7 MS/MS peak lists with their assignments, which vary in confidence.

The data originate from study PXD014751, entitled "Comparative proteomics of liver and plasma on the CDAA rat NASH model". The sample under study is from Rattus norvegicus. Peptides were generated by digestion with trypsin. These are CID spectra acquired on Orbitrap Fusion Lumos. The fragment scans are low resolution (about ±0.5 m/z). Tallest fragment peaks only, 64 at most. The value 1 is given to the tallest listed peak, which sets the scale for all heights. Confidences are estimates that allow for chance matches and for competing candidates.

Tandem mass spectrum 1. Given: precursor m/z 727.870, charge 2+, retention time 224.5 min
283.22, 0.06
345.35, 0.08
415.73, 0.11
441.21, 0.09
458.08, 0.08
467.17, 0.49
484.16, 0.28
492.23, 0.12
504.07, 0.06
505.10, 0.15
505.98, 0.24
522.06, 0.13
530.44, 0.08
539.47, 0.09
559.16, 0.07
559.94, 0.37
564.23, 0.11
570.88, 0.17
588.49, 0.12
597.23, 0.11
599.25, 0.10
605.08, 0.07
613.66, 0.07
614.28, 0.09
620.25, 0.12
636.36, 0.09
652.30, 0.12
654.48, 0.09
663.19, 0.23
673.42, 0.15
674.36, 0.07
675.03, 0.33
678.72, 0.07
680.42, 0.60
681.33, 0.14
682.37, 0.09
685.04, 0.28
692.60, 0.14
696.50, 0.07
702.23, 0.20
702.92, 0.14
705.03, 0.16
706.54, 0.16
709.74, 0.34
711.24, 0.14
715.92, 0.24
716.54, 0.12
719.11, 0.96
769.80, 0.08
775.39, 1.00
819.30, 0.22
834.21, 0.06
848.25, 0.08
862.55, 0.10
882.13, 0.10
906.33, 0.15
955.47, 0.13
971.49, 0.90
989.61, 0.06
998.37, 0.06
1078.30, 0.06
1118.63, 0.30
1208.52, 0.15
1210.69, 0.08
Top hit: [+229.1629]-DIDTTPVFNGF [0.99]
Identified fragments:
- 484.16: y4
- 680.42: y6
- 345.35: b1
- 674.36: b4
- 775.39: b5
- 971.49: b7
- 1118.63: b8
- 467.17: y4-NH3
- 719.11: precursor-H2O++
- 681.33: y6 13C

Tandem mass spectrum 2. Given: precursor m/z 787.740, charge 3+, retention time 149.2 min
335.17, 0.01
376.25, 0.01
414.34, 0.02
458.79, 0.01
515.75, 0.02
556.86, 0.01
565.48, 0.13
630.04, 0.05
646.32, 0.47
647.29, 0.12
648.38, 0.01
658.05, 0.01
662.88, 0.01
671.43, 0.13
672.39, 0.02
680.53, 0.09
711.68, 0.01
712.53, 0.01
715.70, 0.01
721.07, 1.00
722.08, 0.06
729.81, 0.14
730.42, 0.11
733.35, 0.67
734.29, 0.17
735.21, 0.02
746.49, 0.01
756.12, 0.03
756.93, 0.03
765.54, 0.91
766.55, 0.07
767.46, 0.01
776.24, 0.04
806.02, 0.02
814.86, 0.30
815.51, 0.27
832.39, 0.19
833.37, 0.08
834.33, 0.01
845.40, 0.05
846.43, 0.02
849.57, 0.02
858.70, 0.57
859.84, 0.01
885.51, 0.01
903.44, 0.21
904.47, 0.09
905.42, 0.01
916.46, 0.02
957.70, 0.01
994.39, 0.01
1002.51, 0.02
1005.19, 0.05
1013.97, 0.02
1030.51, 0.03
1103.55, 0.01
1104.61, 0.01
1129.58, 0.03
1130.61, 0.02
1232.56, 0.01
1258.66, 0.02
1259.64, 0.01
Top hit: [+229.1629]-GC[+57.0215]PTTVANVETVAVSPTIC[+57.0215]R [0.99]
Identified fragments:
- 646.32: y5
- 733.35: y6
- 832.39: y7
- 903.44: y8
- 1103.55: y10
- 1232.56: y11
- 845.40: b6
- 916.46: b7
- 1030.51: b8
- 1129.58: b9
- 565.48: b9++
- 1258.66: b10
- 630.04: b10++
- 680.53: b11++
- 729.81: b12++
- 765.54: b13++
- 814.86: b14++
- 671.43: b11-H2O++
- 721.07: b12-H2O++
- 806.02: b14-H2O++
- 849.57: b15-H2O++
- 1005.19: b18-H2O++
- 858.70: b15++ or y16++
- 647.29: y5 13C
- 734.29: y6 13C
- 833.37: y7 13C
- 846.43: b6 13C
- 904.47: y8 13C
- 1130.61: b9 13C
- 1259.64: b10 13C

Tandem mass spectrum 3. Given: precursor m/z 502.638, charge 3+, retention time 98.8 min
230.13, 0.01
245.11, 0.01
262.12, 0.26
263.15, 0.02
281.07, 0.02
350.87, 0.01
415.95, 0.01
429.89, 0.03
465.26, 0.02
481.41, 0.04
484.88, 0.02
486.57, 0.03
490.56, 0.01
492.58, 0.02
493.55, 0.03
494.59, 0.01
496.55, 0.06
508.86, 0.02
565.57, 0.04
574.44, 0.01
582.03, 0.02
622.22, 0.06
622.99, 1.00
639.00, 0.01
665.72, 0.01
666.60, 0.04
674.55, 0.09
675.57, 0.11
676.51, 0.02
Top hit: [+229.1629]-LK[+229.1629]SAASLN[+0.9840]SR [0.99]
Identified fragments:
- 262.12: y2
- 429.89: b4++
- 465.26: b5++
- 565.57: b7++
- 622.99: b8++
- 666.60: b9++

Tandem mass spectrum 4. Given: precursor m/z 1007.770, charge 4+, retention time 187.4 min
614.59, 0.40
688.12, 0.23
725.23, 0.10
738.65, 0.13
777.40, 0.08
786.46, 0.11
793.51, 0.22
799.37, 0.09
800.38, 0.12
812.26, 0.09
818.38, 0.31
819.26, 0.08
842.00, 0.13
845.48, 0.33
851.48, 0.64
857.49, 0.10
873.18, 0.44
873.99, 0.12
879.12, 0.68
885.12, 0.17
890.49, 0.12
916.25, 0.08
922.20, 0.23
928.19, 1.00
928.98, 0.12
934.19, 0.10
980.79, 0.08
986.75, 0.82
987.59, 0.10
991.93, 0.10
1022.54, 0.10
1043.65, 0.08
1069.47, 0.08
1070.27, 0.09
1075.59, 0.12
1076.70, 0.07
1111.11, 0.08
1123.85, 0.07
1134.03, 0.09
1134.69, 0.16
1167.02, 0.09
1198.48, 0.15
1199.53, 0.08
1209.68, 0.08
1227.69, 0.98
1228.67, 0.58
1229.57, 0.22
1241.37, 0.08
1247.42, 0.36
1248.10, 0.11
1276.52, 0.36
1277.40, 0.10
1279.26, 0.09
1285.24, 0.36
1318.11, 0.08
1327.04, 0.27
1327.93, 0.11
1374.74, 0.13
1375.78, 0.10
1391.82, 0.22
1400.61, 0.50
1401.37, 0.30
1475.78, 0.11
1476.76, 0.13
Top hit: [+229.1629]-VYATILNAGTNTDGC[+57.0215]K[+229.1629]EQGVTFPSGEAQEQLIR with an M+2 precursor [0.55] / [+229.1629]-VYATILNAGTN[+0.9840]TDGC[+57.0215]K[+229.1629]EQGVTFPSGEAQEQLIR with an M+1 precursor [0.25] / [+229.1629]-VYATILN[+0.9840]AGTNTDGC[+57.0215]K[+229.1629]EQGVTFPSGEAQEQLIR with an M+1 precursor [0.10]
The extra dalton could be deamidation or an isotope peak.
Identified fragments, assuming the first:
- 786.46: y6
- 857.49: y7
- 986.75: y8
- 1043.65: y9
- 1227.69: y11
- 614.59: y11++
- 1374.74: y12
- 688.12: y12++
- 1475.78: y13
- 738.65: y13++
- 1123.85: y18++
- 777.40: b5
- 890.49: b6
- 1075.59: b8
- 1069.47: b16++
- 1134.03: b17++
- 1198.48: b18++
- 1276.52: b20++
- 1327.04: b21++
- 1400.61: b22++
- 1209.68: y11-H2O
- 987.59: y8 13C
- 1076.70: b8 13C
- 1228.67: y11 13C
- 1375.78: y12 13C

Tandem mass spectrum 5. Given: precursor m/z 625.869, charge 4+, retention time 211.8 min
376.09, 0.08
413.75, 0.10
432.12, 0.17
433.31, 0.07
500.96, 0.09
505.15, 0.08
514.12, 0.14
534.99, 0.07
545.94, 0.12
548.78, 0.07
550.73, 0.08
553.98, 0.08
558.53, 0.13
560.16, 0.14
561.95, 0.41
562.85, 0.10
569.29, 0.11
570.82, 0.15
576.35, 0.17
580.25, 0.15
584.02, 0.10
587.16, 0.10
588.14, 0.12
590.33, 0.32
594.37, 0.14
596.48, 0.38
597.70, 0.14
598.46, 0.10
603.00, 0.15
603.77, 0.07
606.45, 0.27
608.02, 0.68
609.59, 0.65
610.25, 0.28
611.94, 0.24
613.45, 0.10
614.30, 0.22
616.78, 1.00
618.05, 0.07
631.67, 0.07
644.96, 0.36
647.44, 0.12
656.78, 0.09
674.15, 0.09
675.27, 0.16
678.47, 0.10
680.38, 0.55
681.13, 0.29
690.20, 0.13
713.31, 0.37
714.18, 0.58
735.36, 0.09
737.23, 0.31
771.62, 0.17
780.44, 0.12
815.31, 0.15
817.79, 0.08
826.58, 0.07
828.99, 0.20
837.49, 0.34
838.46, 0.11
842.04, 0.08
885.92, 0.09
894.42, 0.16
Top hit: [+229.1629]-GVDLVLNSLAEEK[+229.1629]LQASVR with an M+1 precursor [0.99]
Identified fragments:
- 432.12: y4
- 560.16: y5
- 644.96: y9++
- 680.38: y10++
- 737.23: y11++
- 780.44: y12++
- 837.49: y13++
- 596.48: y14+++
- 614.30: b4
- 713.31: b5
- 826.58: b6
- 570.82: b9++
- 606.45: b10++
- 735.36: b12++
- 561.95: b9-H2O++

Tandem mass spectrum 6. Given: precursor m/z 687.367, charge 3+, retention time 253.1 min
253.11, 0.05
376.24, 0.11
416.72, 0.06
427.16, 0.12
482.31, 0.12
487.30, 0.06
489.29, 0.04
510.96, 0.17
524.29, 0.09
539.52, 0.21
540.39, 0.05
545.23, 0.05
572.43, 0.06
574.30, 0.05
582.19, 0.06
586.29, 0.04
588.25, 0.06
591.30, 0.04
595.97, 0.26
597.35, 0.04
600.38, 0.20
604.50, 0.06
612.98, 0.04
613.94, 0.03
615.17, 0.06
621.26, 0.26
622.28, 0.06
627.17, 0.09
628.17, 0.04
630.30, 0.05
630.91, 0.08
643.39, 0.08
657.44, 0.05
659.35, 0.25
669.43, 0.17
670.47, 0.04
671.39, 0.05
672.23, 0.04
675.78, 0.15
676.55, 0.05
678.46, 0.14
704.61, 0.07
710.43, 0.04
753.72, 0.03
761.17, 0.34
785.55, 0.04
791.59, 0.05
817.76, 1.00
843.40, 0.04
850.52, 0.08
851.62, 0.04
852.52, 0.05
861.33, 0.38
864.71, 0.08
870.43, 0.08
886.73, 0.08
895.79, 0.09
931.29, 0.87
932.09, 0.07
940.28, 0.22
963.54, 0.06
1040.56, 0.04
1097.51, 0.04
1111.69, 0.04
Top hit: [+229.1629]-AYITTALGGLC[+57.0215]GLISSAY [0.90]
Identified fragments:
- 253.11: y2
- 427.16: y4
- 710.43: y7
- 870.43: y8
- 1040.56: y10
- 1097.51: y11
- 678.46: b4
- 850.52: b6
- 963.54: b7
- 482.31: b7++
- 510.96: b8++
- 539.52: b9++
- 595.97: b10++
- 675.78: b11++
- 761.17: b13++
- 817.76: b14++
- 861.33: b15++
- 940.28: b17++
- 895.79: b16-H2O++
- 931.29: b17-H2O++
- 851.62: b6 13C

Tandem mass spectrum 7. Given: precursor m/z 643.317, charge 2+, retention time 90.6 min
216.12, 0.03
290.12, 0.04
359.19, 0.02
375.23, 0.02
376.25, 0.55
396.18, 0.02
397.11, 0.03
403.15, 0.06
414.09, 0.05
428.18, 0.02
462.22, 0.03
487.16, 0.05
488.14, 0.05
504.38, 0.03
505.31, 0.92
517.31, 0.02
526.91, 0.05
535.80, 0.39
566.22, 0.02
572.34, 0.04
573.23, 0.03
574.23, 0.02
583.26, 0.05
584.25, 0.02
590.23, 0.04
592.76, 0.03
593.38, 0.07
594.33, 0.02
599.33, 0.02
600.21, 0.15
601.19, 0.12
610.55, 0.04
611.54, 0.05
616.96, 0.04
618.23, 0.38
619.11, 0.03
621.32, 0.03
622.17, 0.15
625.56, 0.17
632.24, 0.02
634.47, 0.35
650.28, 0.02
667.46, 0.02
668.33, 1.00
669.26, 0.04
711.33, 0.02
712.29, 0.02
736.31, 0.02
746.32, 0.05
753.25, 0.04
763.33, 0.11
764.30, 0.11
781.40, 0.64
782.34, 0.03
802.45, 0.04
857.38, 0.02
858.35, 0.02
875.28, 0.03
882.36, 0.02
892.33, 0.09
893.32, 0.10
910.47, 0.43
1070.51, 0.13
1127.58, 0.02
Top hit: TNC[+57.0215]ELYEK[+229.1629] [0.99]
Identified fragments:
- 376.25: y1
- 505.31: y2
- 668.33: y3
- 781.40: y4
- 910.47: y5
- 1070.51: y6
- 535.80: y6++
- 592.76: y7++
- 216.12: b2
- 618.23: b5
- 487.16: b4-H2O
- 488.14: b4-NH3
- 600.21: b5-H2O
- 763.33: b6-H2O
- 892.33: b7-H2O
- 893.32: b7-NH3
- 590.23: a5
- 882.36: a7
- 634.47: precursor-H2O++
- 619.11: b5 13C
- 669.26: y3 13C
- 782.34: y4 13C